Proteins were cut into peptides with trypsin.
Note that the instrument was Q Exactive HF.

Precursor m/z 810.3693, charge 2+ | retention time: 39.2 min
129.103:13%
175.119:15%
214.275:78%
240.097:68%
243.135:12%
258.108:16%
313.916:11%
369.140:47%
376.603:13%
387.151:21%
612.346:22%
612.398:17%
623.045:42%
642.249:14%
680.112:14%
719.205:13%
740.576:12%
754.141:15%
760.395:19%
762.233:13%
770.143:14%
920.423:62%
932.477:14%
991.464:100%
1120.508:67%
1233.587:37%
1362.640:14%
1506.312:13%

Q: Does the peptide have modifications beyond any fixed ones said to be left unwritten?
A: Yes, carbamidomethylation on C7.

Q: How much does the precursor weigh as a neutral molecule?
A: Neutral mass: 1618.724 Da; formula: (m/z − 1.00728) × 2.

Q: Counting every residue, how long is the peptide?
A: Residue count: 13.

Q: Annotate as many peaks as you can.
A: 175.12 is y1; 760.40 is y6; 920.42 is y7; 991.46 is y8; 1120.51 is y9; 1233.59 is y10; 1362.64 is y11; 258.11 is b2; 387.15 is b3; 240.10 is b2-H2O; 369.14 is b3-H2O; 243.14 is internal-EL

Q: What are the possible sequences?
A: EQELEAC[Carbamidomethyl]SQELQR
Assignment confidence: 0.99

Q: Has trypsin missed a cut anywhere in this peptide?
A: No missed cleavages.

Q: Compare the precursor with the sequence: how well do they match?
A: Referenced to the computed m/z of 810.3701, the error is -1.0 ppm.